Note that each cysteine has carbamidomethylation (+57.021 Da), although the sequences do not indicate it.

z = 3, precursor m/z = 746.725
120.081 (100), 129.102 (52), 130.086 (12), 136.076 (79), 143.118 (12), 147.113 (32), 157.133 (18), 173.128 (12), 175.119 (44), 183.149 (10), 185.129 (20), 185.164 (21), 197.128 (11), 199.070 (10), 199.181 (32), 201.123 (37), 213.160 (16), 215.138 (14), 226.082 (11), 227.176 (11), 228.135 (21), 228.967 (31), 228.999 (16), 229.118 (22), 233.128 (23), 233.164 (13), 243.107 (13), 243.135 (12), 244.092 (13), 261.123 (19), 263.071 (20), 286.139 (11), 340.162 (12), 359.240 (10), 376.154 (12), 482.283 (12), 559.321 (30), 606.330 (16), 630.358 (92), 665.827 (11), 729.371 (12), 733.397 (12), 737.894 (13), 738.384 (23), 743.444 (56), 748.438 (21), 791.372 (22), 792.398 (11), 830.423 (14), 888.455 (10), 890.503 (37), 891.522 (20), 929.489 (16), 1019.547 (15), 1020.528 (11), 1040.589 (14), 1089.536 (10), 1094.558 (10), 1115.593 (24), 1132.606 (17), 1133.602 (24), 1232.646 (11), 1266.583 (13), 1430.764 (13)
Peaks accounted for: 175.119 is y1, 359.240 is y3, 559.321 is y5, 630.358 is y6, 743.444 is y7, 890.503 is y8, 1019.547 is y9, 1133.602 is y10, 1430.764 is y13, 243.107 is b2, 1115.593 is y10-H2O, 226.082 is b2-NH3, 791.372 is b7-NH3, 665.827 is b12-H2O 2+, 286.139 is internal TPS, 120.081 is imm(F)
Candidates:
#1 QNVDLHTPSLNQ(+0.98)FIAAEAIR (prob. 0.65)
#2 QN(+0.98)VDLHTPSLNQFIAAEAIR (prob. 0.10)
#3 QNVDLHTPSLN(+0.98)QFIAAEAIR (prob. 0.10)
#4 QNVDLHTPSLNQFIAAEAIR with an M+1 precursor (prob. 0.10)

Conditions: Enzymatic digestion was performed using trypsin. For these measurements the instrument was Orbitrap Exploris 480 and fragmentation was done by HCD.